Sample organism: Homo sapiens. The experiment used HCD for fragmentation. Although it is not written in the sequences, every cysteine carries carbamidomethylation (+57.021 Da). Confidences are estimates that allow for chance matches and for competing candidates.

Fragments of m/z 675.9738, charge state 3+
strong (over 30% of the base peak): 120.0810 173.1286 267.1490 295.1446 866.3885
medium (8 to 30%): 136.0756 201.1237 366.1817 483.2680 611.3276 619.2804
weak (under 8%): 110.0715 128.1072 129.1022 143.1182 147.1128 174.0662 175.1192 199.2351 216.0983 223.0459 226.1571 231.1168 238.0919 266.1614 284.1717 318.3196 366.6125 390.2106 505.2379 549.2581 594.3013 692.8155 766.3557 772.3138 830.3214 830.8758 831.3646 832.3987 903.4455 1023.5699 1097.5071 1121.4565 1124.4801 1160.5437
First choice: FFAFEHSEEYQQAQHK
Confidence: near certain
Mods: none | Precursor error: -1.0 ppm | Intensity explained: 68% | Protein's organism: Homo sapiens
Explained peaks: y1+ +K at 147.11; y2+ +H at 284.17; y4+ +AQ at 483.27; y5+ +Q at 611.33; y9+ at 1160.54; y11++ +HS at 692.82; y13++ +FE at 830.88; b2+ +FF at 295.14; b3+ +A at 366.18; b7+ at 866.39; b9+ +EE at 1124.48; y1-H2O+ at 129.10; y2-H2O+ at 266.16; y5-NH3+ at 594.30; a2+ at 267.15; imm(H) at 110.07; imm(F) at 120.08; imm(Y) at 136.08